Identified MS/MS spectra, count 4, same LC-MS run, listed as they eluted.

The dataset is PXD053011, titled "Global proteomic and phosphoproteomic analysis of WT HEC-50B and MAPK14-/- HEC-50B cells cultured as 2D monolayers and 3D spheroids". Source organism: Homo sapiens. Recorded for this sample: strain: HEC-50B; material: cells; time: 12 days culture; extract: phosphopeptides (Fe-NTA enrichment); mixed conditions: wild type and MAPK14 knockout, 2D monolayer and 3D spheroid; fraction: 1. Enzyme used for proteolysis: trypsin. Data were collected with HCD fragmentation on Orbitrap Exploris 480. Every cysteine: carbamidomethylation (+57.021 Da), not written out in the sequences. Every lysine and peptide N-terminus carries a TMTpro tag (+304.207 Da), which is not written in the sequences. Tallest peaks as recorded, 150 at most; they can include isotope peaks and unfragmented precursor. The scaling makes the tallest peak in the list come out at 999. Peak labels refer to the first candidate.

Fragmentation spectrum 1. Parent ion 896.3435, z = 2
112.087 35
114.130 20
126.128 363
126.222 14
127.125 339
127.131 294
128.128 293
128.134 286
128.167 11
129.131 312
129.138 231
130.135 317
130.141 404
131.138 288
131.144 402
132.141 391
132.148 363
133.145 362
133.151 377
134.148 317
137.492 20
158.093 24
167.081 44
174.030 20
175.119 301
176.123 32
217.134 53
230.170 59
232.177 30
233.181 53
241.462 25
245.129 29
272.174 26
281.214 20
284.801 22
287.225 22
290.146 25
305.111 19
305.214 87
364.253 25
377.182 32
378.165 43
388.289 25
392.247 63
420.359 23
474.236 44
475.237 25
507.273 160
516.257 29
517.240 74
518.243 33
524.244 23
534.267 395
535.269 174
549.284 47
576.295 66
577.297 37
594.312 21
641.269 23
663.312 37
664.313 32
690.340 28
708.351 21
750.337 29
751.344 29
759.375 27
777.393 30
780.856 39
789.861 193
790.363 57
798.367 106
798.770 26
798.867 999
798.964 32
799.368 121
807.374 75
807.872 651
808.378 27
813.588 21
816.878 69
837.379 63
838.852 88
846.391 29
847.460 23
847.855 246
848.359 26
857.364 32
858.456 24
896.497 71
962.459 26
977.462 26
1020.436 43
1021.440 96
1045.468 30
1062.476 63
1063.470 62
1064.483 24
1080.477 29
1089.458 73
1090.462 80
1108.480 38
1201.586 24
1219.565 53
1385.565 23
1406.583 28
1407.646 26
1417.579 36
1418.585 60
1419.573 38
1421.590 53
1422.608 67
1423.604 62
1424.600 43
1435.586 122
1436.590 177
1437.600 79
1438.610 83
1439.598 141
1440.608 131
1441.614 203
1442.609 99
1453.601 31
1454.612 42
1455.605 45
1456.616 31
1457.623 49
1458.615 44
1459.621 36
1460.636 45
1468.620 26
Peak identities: 112.087 -> R-NH3 immonium; 126.128 -> reporter ion; 127.125 -> reporter ion; 127.131 -> reporter ion; 128.128 -> reporter ion; 128.134 -> reporter ion; 129.131 -> reporter ion; 129.138 -> reporter ion; 130.135 -> reporter ion; 130.141 -> reporter ion; 131.138 -> reporter ion; 131.144 -> reporter ion; 132.141 -> reporter ion; 132.148 -> reporter ion; 133.145 -> reporter ion; 133.151 -> reporter ion; 134.148 -> reporter ion; 158.093 -> y(1)-NH3; 175.119 -> y(1); 176.123 -> y(1) isotope; 290.146 -> y(2); 305.214 -> intact tag; 364.253 -> a(1); 392.247 -> b(1); 507.273 -> b(2); 516.257 -> y(4)-H2O; 517.240 -> y(4)-NH3; 518.243 -> y(4)-NH3 isotope; 534.267 -> y(4); 535.269 -> y(4) isotope; 576.295 -> b(3)-H3PO4; 577.297 -> b(3)-H3PO4 isotope; 663.312 -> y(5); 664.313 -> y(5) isotope; 690.340 -> b(5)-H3PO4; 750.337 -> y(6); 751.344 -> y(6) isotope; 837.379 -> y(7); 1020.436 -> y(10)-H3PO4
Hits:
1) SDS[+79.9663]GGS[+79.9663]SSEPFDR | fairly confident
2) SDS[+79.9663]GGSS[+79.9663]SEPFDR | doubtful
The site of the modification is ambiguous.

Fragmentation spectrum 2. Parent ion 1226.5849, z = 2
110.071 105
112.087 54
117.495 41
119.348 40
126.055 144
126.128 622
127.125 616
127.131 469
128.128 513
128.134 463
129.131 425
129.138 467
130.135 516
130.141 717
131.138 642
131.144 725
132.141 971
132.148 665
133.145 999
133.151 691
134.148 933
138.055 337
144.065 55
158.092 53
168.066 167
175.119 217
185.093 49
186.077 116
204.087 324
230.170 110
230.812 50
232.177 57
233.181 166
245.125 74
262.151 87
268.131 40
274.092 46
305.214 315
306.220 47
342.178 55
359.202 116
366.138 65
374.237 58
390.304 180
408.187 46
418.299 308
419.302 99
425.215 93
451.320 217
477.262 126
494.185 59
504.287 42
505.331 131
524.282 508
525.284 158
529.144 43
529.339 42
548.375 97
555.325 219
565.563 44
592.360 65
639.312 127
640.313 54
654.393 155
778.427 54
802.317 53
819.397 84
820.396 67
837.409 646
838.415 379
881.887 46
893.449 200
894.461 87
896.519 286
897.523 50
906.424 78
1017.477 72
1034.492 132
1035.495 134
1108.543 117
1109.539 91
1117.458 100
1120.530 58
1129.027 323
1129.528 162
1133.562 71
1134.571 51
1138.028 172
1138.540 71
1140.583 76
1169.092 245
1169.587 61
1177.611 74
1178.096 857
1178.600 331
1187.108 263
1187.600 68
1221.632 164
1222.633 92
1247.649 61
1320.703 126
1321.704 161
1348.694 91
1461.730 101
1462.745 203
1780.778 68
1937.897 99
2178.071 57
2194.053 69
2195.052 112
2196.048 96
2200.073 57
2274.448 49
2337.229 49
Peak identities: 112.087 -> R-NH3 immonium; 126.128 -> reporter ion; 127.125 -> reporter ion; 127.131 -> reporter ion; 128.128 -> reporter ion; 128.134 -> reporter ion; 129.131 -> reporter ion; 129.138 -> reporter ion; 130.135 -> reporter ion; 130.141 -> reporter ion; 131.138 -> reporter ion; 131.144 -> reporter ion; 132.141 -> reporter ion; 132.148 -> reporter ion; 133.145 -> reporter ion; 133.151 -> reporter ion; 134.148 -> reporter ion; 158.092 -> y(1)-NH3; 175.119 -> y(1); 245.125 -> y(2)-NH3; 262.151 -> y(2); 305.214 -> intact tag; 306.220 -> intact tag isotope; 390.304 -> a(1); 408.187 -> y(3)-NH3; 418.299 -> b(1); 419.302 -> b(1) isotope; 425.215 -> y(3); 505.331 -> b(2); 524.282 -> y(4); 525.284 -> y(4) isotope; 592.360 -> b(3); 639.312 -> y(5); 640.313 -> y(5) isotope; 778.427 -> b(5); 819.397 -> y(7)-H2O; 820.396 -> y(7)-H2O isotope; 837.409 -> y(7); 838.415 -> y(7) isotope; 893.449 -> b(6); 906.424 -> y(8)-H3PO4; 1034.492 -> y(9)-H3PO4; 1035.495 -> y(9)-H3PO4 isotope; 1108.543 -> b(8); 1109.539 -> b(8) isotope; 1133.562 -> y(10)-H3PO4; 1134.571 -> y(10)-H3PO4 isotope; 1221.632 -> b(9); 1222.633 -> b(9) isotope; 1320.703 -> b(10); 1321.704 -> b(10) isotope; 1461.730 -> y(13)-H3PO4
Hits:
1) LSSGEDNTLVQS[+79.9663]PTDVYSR | confident
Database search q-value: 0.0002

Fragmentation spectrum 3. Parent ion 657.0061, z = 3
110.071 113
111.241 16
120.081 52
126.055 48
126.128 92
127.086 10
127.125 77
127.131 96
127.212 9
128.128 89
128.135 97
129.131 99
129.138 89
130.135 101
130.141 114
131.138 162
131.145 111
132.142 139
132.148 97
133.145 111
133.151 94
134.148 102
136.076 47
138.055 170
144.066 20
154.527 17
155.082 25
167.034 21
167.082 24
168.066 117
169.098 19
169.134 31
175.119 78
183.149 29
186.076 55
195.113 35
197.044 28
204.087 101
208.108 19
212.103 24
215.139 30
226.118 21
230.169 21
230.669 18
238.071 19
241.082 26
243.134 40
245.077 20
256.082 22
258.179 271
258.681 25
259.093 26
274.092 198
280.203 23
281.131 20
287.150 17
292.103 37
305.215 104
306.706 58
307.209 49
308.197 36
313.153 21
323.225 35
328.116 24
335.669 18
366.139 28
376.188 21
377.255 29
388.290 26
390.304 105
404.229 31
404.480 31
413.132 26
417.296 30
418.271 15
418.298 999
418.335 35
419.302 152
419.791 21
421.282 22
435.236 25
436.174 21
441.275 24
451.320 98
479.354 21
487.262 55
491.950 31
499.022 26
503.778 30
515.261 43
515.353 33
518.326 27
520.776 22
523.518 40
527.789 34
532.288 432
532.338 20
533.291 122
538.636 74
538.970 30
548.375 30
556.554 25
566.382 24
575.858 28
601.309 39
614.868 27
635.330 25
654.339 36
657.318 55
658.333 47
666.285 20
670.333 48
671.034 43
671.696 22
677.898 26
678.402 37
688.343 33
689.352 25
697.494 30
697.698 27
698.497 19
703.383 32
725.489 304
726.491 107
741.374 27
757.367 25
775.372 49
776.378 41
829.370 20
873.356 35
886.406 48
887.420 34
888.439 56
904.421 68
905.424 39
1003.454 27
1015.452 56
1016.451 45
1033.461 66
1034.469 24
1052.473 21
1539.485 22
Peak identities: 126.128 -> reporter ion; 127.125 -> reporter ion; 127.131 -> reporter ion; 128.128 -> reporter ion; 128.135 -> reporter ion; 129.131 -> reporter ion; 129.138 -> reporter ion; 130.135 -> reporter ion; 130.141 -> reporter ion; 131.138 -> reporter ion; 131.145 -> reporter ion; 132.142 -> reporter ion; 132.148 -> reporter ion; 133.145 -> reporter ion; 133.151 -> reporter ion; 134.148 -> reporter ion; 136.076 -> Y immonium; 175.119 -> y(1); 195.113 -> internal-PP; 215.139 -> internal-IE-CO; 241.082 -> internal-EE-H2O; 243.134 -> internal-IE; 259.093 -> internal-EE; 305.215 -> intact tag; 308.197 -> internal-PPI; 390.304 -> a(1); 418.298 -> b(1); 419.302 -> b(1) isotope; 421.282 -> internal-PPII; 435.236 -> y(3); 515.261 -> y(4)-NH3; 515.353 -> b(2); 532.288 -> y(4); 533.291 -> y(4) isotope; 601.309 -> y(5)-H3PO4; 688.343 -> y(6)-H3PO4; 689.352 -> y(6)-H3PO4 isotope; 697.494 -> a(4); 698.497 -> a(4) isotope; 725.489 -> b(4); 726.491 -> b(4) isotope; 775.372 -> y(7)-H3PO4; 776.378 -> y(7)-H3PO4 isotope; 873.356 -> y(7); 904.421 -> y(8)-H3PO4; 905.424 -> y(8)-H3PO4 isotope; 1033.461 -> y(9)-H3PO4; 1034.469 -> y(9)-H3PO4 isotope
Hits:
1) IPPIIEESSS[+79.9663]PPYR | fairly confident
2) IPPIIEESS[+79.9663]SPPYR | doubtful
The site of the modification is ambiguous.

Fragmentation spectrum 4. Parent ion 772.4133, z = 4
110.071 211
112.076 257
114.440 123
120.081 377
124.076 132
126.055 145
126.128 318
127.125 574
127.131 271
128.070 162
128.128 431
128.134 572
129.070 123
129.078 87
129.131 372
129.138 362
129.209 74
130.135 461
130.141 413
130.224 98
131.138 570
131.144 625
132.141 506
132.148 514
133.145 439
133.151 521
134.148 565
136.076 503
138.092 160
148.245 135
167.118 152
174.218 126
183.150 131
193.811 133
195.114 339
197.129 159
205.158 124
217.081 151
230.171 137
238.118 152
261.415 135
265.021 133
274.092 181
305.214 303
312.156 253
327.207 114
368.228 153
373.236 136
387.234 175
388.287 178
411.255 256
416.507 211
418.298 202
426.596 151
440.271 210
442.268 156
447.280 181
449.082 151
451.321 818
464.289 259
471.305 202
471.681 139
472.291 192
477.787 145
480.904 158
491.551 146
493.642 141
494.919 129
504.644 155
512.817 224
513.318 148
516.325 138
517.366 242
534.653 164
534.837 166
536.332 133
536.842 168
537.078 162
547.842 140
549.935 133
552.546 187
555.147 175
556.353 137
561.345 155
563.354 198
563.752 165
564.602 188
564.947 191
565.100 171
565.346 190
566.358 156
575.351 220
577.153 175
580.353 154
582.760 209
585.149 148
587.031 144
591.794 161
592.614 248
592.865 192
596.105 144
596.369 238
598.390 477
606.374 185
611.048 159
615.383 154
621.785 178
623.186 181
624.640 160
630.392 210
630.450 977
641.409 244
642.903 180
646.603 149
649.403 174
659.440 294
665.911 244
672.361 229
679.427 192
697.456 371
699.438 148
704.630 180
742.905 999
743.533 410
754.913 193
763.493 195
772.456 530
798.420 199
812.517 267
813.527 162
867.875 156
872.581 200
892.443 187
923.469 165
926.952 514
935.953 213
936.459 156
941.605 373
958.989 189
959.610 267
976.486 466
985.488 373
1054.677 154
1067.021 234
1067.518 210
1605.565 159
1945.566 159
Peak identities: 126.128 -> reporter ion; 127.125 -> reporter ion; 127.131 -> reporter ion; 128.128 -> reporter ion; 128.134 -> reporter ion; 129.131 -> reporter ion; 129.138 -> reporter ion; 130.135 -> reporter ion; 130.141 -> reporter ion; 131.138 -> reporter ion; 131.144 -> reporter ion; 132.141 -> reporter ion; 132.148 -> reporter ion; 133.145 -> reporter ion; 133.151 -> reporter ion; 134.148 -> reporter ion; 305.214 -> intact tag; 411.255 -> y(4)^2; 451.321 -> y(1); 517.366 -> b(2); 630.450 -> b(3); 742.905 -> y(10)-H3PO4^2; 743.533 -> b(4); 872.581 -> b(5); 923.469 -> y(13)-H3PO4^2; 941.605 -> b(6)-H2O; 958.989 -> y(14)-H3PO4^2; 959.610 -> b(6); 1054.677 -> b(7)-H2O
Hits:
1) VLLIESLATMEPDS[+79.9663]RPELQEK | fairly confident